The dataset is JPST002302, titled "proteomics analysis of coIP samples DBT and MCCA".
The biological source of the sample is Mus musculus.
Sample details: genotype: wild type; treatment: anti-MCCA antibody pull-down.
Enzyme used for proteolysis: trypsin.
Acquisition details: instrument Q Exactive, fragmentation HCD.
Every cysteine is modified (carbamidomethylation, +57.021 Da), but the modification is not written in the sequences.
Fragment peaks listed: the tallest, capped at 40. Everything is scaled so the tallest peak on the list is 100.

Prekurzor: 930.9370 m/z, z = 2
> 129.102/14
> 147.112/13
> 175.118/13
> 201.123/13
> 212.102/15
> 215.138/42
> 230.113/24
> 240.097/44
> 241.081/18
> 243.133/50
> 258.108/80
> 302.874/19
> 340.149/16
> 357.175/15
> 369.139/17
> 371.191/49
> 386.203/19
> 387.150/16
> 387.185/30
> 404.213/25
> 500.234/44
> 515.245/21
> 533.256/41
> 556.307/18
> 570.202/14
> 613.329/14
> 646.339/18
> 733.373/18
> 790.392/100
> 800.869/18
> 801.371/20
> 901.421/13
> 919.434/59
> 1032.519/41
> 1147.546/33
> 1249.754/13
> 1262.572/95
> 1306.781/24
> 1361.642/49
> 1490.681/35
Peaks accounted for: [(129.10, "y1-H2O"), (147.11, "y1"), (201.12, "int(SL)"), (215.14, "a2"), (230.11, "int(EQ-CO)"), (240.10, "int(EQ-H2O)"), (243.13, "b2"), (258.11, "int(EQ)"), (357.18, "int(QQ(+0.98)V)"), (369.14, "int(EQQ(+0.98)-H2O)"), (371.19, "b3"), (386.20, "y3-H2O"), (387.15, "int(EQQ(+0.98))"), (387.19, "y3-NH3"), (404.21, "y3"), (500.23, "b4"), (515.25, "y4-H2O"), (533.26, "y4"), (646.34, "y5"), (733.37, "y6"), (790.39, "y7"), (800.87, "y14-H2O 2+"), (801.37, "y14-H2O 2+ 13C"), (901.42, "y8-H2O"), (919.43, "y8"), (1032.52, "y9"), (1147.55, "y10"), (1262.57, "y11"), (1361.64, "y12"), (1490.68, "y13")]
Assignment: LEQQ(+0.98)VDDLEGSLEQEK (prob. 0.99)
Molecular formula: C77H125N19O34; Bond coverage: 13 of 15; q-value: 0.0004; Residues whose order the peaks leave open: L1-E2, Q14-E15